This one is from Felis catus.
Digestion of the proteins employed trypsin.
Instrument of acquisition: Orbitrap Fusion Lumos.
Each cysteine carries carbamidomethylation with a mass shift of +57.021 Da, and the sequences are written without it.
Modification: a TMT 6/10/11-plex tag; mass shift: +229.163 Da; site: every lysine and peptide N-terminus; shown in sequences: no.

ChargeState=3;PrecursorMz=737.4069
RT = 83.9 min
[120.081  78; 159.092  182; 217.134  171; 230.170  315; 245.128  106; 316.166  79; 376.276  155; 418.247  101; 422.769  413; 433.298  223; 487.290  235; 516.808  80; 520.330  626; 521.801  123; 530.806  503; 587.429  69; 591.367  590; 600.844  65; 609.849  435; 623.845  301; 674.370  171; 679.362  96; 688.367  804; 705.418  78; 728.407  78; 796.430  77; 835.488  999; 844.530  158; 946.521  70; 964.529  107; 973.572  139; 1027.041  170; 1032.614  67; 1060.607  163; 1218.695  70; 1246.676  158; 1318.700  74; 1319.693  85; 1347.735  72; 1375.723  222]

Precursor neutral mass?
A neutral mass of 2209.199 Da follows from (m/z − 1.00728) × 3.

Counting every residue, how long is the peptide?
Its length is 14 residues.

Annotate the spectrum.
376.28 y1 +K, 433.30 y2 +G, 520.33 y3 +S, 591.37 y4 +A, 835.49 y6 +PF, 418.25 y6++, 964.53 y7 +E, 587.43 b1 +K, 844.53 b4 +AAD, 422.77 b4++, 973.57 b5 +E, 487.29 b5++, 1060.61 b6 +S, 530.81 b6++, 1246.68 b7 +W, 623.85 b7++, 1375.72 b8 +E, 688.37 b8++, 946.52 y7-H2O, 521.80 b6-H2O++, 679.36 b8-H2O++, 1032.61 a6, 1218.70 a7, 1347.74 a8, 217.13 internal PF-CO, 245.13 internal PF, 316.17 internal PFA, 120.08 immonium F, 159.09 immonium W, 230.17 cleaved tag

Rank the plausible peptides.
KAADESWEPFASGK - 99%